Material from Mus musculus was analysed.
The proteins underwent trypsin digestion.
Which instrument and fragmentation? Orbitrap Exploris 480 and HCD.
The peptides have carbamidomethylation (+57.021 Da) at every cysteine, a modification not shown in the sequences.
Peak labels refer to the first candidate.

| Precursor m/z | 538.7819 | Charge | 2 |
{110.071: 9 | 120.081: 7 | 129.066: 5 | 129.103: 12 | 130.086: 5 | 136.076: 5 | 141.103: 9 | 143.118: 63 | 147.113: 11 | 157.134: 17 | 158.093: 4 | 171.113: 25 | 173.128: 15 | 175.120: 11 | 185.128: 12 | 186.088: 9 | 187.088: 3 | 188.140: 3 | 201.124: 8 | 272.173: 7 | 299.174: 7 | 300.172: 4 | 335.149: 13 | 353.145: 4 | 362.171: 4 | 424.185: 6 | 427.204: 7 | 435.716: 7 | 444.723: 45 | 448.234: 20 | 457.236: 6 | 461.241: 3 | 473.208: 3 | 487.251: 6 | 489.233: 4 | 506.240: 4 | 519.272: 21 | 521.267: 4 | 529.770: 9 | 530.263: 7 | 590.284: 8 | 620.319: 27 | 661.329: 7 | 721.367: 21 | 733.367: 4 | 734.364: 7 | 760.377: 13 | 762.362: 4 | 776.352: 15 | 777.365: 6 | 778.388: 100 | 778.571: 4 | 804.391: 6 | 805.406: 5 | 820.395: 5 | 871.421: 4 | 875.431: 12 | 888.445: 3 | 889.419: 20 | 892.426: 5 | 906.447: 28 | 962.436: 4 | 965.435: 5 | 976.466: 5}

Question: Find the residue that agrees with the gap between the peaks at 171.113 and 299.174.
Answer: The residue mass of glutamine (Q) is 128.059, which matches the gap of 128.061.

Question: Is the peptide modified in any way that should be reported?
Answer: Modifications to report: none.

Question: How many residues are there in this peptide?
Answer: 10 residues long.

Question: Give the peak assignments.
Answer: 175.120 y1 +R, 335.149 y2 +C, 448.234 y3 +L, 519.272 y4 +A, 620.319 y5 +T, 721.367 y6 +T, 778.388 y7 +G, 906.447 y8 +Q, 171.113 b2 +GL, 299.174 b3 +Q, 158.093 y1-NH3, 760.377 y7-H2O, 889.419 y8-NH3, 444.723 y8-H2O²⁺, 143.118 a2, 529.770 precursor-H2O²⁺, 530.263 precursor-NH3²⁺, 157.134 internal AL-CO, 185.128 internal AL, 186.088 internal QG

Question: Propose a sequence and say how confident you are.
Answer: GLQGTTALCR
Reliability: 0.99
Also possible: none in contention

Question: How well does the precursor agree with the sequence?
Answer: Theory gives m/z 538.7795; the error is then +4.5 ppm.